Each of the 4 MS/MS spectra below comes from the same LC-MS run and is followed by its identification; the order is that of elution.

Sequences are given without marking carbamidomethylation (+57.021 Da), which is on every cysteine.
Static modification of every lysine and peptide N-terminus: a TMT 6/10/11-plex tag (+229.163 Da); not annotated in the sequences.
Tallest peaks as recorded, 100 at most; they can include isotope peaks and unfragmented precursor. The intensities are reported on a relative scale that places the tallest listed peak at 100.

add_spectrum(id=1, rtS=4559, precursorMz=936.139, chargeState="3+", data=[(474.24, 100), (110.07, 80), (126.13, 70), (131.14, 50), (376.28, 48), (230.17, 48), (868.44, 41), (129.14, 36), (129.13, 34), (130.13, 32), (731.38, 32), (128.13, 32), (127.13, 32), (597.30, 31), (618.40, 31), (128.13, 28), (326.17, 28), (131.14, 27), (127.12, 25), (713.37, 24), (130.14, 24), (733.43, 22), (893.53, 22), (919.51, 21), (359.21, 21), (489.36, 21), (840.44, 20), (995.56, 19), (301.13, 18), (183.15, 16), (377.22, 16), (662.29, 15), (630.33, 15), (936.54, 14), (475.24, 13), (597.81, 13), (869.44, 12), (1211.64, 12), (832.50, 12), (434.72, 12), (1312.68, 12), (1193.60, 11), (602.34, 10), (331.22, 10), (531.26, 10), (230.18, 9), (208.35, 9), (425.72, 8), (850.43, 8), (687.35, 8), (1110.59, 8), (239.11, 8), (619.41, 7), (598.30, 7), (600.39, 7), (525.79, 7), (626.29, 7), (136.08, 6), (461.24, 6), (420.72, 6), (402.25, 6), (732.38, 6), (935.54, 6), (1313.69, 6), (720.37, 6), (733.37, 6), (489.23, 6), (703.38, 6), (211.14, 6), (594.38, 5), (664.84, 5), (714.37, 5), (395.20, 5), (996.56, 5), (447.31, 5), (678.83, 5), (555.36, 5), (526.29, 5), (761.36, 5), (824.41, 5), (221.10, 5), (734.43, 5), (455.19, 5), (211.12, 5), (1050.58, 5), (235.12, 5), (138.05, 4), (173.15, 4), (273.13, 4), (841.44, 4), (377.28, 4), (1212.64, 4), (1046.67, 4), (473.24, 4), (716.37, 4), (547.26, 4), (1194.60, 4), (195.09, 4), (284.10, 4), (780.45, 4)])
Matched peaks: 376.28 -> y1+ +K | 489.36 -> y2+ +I | 618.40 -> y3+ +E | 733.43 -> y4+ +D | 832.50 -> y5+ +V | 995.56 -> y6+ +Y | 1110.59 -> y7+ +D | 1211.64 -> y8+ +T | 1312.68 -> y9+ +T | 359.21 -> b1+ +E | 474.24 -> b2+ +N[+0.9840] | 531.26 -> b3+ +G | 630.33 -> b4+ +V | 731.38 -> b5+ +T | 868.44 -> b6+ +H | 434.72 -> b6++ | 1193.60 -> b9+ +PID | 597.30 -> b9++ | 678.83 -> b10++ +Y | 600.39 -> y3-H2O+ | 716.37 -> y10-H2O++ | 713.37 -> b5-H2O+ | 850.43 -> b6-H2O+ | 425.72 -> b6-H2O++ | 331.22 -> a1+ | 602.34 -> a4+ | 703.38 -> a5+ | 840.44 -> a6+ | 183.15 -> int PI-CO | 211.12 -> int TH-CO | 211.14 -> int PI | 221.10 -> int TH-H2O | 235.12 -> int HP | 239.11 -> int TH | 273.13 -> int YH-CO | 301.13 -> int YH | 326.17 -> int PID | 395.20 -> int GVTH | 455.19 -> int HTTD | 489.23 -> int PIDY | 626.29 -> int PIDYH | 110.07 -> imm(H) | 136.08 -> imm(Y) | 230.17 -> whole tag | 126.13 -> reporter | 127.12 -> reporter | 127.13 -> reporter | 128.13 -> reporter | 128.13 -> reporter | 129.13 -> reporter | 129.14 -> reporter | 130.13 -> reporter | 130.14 -> reporter | 131.14 -> reporter | 131.14 -> reporter | 377.28 -> y1+ isotope | 475.24 -> b2+ isotope | 597.81 -> b9++ isotope | 619.41 -> y3+ isotope | 714.37 -> b5-H2O+ isotope | 732.38 -> b5+ isotope | 734.43 -> y4+ isotope | 841.44 -> a6+ isotope | 869.44 -> b6+ isotope | 996.56 -> y6+ isotope | 1194.60 -> b9+ isotope | 1212.64 -> y8+ isotope | 1313.69 -> y9+ isotope
Peptide call: EN[+0.9840]GVTHPIDYHTTDYVDEIK with an M+1 precursor
Match probability: 0.90
Modified residues: deamidation on N2
Source protein: Synaptic vesicle membrane protein VAT-1 homolog (VAT1, Q99536)
Observed mass: 2805.395 Da (M+1 peak)

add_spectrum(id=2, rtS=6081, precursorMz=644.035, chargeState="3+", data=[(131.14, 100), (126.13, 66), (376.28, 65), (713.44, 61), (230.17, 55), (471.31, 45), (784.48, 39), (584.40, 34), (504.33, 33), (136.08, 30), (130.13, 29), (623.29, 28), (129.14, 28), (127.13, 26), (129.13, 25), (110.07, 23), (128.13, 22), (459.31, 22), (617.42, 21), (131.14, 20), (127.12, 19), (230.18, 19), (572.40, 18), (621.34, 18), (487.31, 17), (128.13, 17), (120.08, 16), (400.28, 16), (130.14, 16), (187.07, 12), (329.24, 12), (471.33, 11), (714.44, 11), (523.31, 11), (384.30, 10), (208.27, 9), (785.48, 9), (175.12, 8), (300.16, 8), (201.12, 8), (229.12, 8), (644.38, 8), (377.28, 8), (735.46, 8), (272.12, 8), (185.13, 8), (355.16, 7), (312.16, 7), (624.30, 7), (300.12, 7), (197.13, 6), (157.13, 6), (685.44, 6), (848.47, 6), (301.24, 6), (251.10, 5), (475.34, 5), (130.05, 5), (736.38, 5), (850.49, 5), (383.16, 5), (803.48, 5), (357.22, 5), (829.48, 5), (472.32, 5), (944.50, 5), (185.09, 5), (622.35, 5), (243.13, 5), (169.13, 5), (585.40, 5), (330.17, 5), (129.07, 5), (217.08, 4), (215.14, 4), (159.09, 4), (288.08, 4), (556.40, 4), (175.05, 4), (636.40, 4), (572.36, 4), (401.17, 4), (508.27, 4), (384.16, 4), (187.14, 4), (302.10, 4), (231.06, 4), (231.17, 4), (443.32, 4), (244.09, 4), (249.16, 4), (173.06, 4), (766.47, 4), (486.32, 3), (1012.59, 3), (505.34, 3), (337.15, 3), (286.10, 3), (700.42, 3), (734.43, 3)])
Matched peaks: 376.28 -> y1+ +K | 504.33 -> y2+ +Q | 617.42 -> y3+ +L | 803.48 -> y5+ +GE | 329.24 -> b1+ +V | 400.28 -> b2+ +A | 471.31 -> b3+ +A | 584.40 -> b4+ +I | 713.44 -> b5+ +E | 784.48 -> b6+ +A | 1012.59 -> b8+ +LN[+0.9840] | 486.32 -> y2-H2O+ | 487.31 -> y2-NH3+ | 508.27 -> y7-H2O++ | 766.47 -> b6-H2O+ | 301.24 -> a1+ | 443.32 -> a3+ | 556.40 -> a4+ | 685.44 -> a5+ | 288.08 -> int N[+0.9840]DG | 300.16 -> int ALN[+0.9840] | 302.10 -> int DGE | 401.17 -> int LN[+0.9840]DG | 230.17 -> whole tag | 126.13 -> reporter | 127.12 -> reporter | 127.13 -> reporter | 128.13 -> reporter | 128.13 -> reporter | 129.13 -> reporter | 129.14 -> reporter | 130.13 -> reporter | 130.14 -> reporter | 131.14 -> reporter | 131.14 -> reporter | 231.17 -> whole tag isotope | 377.28 -> y1+ isotope | 472.32 -> b3+ isotope | 505.34 -> y2+ isotope | 585.40 -> b4+ isotope | 714.44 -> b5+ isotope | 785.48 -> b6+ isotope
Peptide call: VAAIEALN[+0.9840]DGELQK
Match probability: 0.98
Modified residues: deamidation on N8
Observed mass: 1929.083 Da

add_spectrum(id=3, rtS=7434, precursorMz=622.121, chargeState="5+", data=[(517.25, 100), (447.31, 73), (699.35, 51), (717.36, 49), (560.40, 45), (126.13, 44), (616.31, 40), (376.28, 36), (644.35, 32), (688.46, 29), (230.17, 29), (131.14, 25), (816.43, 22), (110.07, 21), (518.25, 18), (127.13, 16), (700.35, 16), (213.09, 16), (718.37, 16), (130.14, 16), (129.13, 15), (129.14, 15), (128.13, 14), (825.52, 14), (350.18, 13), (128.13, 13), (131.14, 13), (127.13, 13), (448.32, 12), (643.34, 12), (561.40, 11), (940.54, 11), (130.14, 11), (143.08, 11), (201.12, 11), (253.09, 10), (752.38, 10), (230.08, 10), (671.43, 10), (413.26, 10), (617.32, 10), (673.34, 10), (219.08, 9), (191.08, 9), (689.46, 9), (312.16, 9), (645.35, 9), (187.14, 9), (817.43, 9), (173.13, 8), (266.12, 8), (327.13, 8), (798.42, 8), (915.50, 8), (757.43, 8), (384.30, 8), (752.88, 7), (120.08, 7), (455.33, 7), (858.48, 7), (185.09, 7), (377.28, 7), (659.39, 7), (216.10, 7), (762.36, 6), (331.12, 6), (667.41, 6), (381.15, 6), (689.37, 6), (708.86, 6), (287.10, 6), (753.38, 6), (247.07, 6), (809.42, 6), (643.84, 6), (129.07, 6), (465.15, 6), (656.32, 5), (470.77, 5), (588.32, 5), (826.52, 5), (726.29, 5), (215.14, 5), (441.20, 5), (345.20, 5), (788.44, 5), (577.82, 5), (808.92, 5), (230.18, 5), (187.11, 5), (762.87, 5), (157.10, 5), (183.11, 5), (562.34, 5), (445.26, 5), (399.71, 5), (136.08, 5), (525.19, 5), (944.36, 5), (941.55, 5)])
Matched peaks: 376.28 -> y1+ +K | 447.31 -> y2+ +A | 560.40 -> y3+ +I | 688.46 -> y4+ +Q | 825.52 -> y5+ +H | 413.26 -> y5++ | 940.54 -> y6+ +D | 470.77 -> y6++ | 577.82 -> y8++ +DV | 643.34 -> y9++ +M | 708.86 -> y10++ +M | 752.38 -> y11++ +S | 808.92 -> y12++ +L | 345.20 -> b1+ +D | 517.25 -> b3+ +GD | 616.31 -> b4+ +V | 717.36 -> b5+ +T | 816.43 -> b6+ +V | 671.43 -> y4-NH3+ | 699.35 -> b5-H2O+ | 798.42 -> b6-H2O+ | 588.32 -> a4+ | 689.37 -> a5+ | 788.44 -> a6+ | 129.07 -> int GA | 173.13 -> int VT-CO | 183.11 -> int VT-H2O | 187.14 -> int TI-CO | 191.08 -> int SM-CO | 201.12 -> int VT | 215.14 -> int TI | 216.10 -> int TN | 219.08 -> int SM | 230.08 -> int ND | 247.07 -> int MD | 253.09 -> int DH | 266.12 -> int HQ | 287.10 -> int NDG | 331.12 -> int TND | 381.15 -> int DHQ | 465.15 -> int SMMD | 110.07 -> imm(H) | 230.17 -> whole tag | 126.13 -> reporter | 127.13 -> reporter | 127.13 -> reporter | 128.13 -> reporter | 128.13 -> reporter | 129.13 -> reporter | 129.14 -> reporter | 130.14 -> reporter | 130.14 -> reporter | 131.14 -> reporter | 131.14 -> reporter | 377.28 -> y1+ isotope | 448.32 -> y2+ isotope | 518.25 -> b3+ isotope | 561.40 -> y3+ isotope | 617.32 -> b4+ isotope | 643.84 -> y9++ isotope | 644.35 -> y9++ 2nd isotope | 689.46 -> y4+ isotope | 700.35 -> b5-H2O+ isotope | 718.37 -> b5+ isotope | 752.88 -> y11++ isotope | 753.38 -> y11++ 2nd isotope | 809.42 -> y12++ isotope | 817.43 -> b6+ isotope | 826.52 -> y5+ isotope | 941.55 -> y6+ isotope
Peptide call: DGDVTVTNDGATILSMMDVDHQIAK with an M+2 precursor
Match probability: 0.99
Modified residues: only the fixed ones
Source protein: T-complex protein 1 subunit epsilon (CCT5, P48643)
Observed mass: 3105.569 Da (M+2 peak)

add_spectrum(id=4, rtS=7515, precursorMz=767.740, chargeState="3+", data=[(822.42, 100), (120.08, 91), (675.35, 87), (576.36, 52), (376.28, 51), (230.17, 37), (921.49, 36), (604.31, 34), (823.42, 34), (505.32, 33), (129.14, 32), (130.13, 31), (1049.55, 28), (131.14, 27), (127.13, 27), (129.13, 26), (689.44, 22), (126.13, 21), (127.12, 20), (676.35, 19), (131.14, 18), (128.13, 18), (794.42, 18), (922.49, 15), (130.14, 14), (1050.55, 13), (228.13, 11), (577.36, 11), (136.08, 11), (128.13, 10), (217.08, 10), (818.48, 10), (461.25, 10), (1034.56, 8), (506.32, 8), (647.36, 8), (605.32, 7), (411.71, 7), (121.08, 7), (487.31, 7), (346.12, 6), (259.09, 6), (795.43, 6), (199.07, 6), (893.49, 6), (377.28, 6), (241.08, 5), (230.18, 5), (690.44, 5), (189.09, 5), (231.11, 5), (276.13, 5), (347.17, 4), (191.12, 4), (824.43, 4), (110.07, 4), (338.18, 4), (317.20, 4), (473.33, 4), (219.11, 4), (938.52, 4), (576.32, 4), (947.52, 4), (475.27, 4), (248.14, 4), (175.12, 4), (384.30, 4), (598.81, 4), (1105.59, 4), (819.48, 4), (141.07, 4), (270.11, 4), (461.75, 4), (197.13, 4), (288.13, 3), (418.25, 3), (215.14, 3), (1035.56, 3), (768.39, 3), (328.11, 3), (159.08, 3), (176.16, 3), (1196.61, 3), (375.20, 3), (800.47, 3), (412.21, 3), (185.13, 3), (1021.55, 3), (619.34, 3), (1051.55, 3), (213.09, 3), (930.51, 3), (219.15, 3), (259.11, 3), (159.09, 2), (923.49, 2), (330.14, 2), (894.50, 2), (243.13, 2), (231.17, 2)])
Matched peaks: 376.28 -> y1+ +K | 505.32 -> y2+ +E | 576.36 -> y3+ +A | 689.44 -> y4+ +I | 818.48 -> y5+ +E | 947.52 -> y6+ +Q[+0.9840] | 1034.56 -> y7+ +S | 1105.59 -> y8+ +A | 317.20 -> b1+ +S | 418.25 -> b2+ +T | 475.27 -> b3+ +G | 604.31 -> b4+ +E | 675.35 -> b5+ +A | 822.42 -> b6+ +F | 921.49 -> b7+ +V | 1049.55 -> b8+ +Q | 1196.61 -> b9+ +F | 487.31 -> y2-H2O+ | 800.47 -> y5-H2O+ | 576.32 -> a4+ | 647.36 -> a5+ | 794.42 -> a6+ | 893.49 -> a7+ | 1021.55 -> a8+ | 141.07 -> int TG-H2O | 159.08 -> int TG | 185.13 -> int IA | 189.09 -> int SQ[+0.9840]-CO | 191.12 -> int AF-CO | 199.07 -> int SQ[+0.9840]-H2O | 215.14 -> int EI-CO | 217.08 -> int SQ[+0.9840] | 219.11 -> int AF | 228.13 -> int VQ | 241.08 -> int Q[+0.9840]E-H2O | 243.13 -> int EI | 248.14 -> int QF-CO | 259.09 -> int Q[+0.9840]E | 276.13 -> int QF | 328.11 -> int SQ[+0.9840]E-H2O | 346.12 -> int SQ[+0.9840]E | 347.17 -> int QFA | 375.20 -> int FVQ | 120.08 -> imm(F) | 230.17 -> whole tag | 126.13 -> reporter | 127.12 -> reporter | 127.13 -> reporter | 128.13 -> reporter | 128.13 -> reporter | 129.13 -> reporter | 129.14 -> reporter | 130.13 -> reporter | 130.14 -> reporter | 131.14 -> reporter | 131.14 -> reporter | 121.08 -> imm(F) isotope | 231.17 -> whole tag isotope | 377.28 -> y1+ isotope | 506.32 -> y2+ isotope | 577.36 -> y3+ isotope | 605.32 -> b4+ isotope | 676.35 -> b5+ isotope | 690.44 -> y4+ isotope | 795.43 -> a6+ isotope | 819.48 -> y5+ isotope | 823.42 -> b6+ isotope | 824.43 -> b6+ 2nd isotope | 894.50 -> a7+ isotope | 922.49 -> b7+ isotope | 923.49 -> b7+ 2nd isotope | 1035.56 -> y7+ isotope | 1050.55 -> b8+ isotope | 1051.55 -> b8+ 2nd isotope
Peptide call: STGEAFVQFASQ[+0.9840]EIAEK
Match probability: 0.99
Modified residues: deamidation on Q12
Observed mass: 2300.198 Da

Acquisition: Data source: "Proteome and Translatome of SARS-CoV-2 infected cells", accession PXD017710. Species of origin: Homo sapiens. Human cells were infected with SARS-CoV-2 and their proteome and translatome were profiled at 2, 6, 10 and 24 hours after infection. Samples were multiplexed with TMT labelling, with a bridge channel of control sample, and the pooled multiplex was fractionated by high-pH reversed-phase chromatography. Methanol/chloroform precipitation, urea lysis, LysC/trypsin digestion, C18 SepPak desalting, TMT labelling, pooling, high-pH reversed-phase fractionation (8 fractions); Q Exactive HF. Experimental condition: run type: fraction series; material: cells; fraction: 3. The digest was prepared with trypsin. Instrument and fragmentation method: Q Exactive HF, HCD.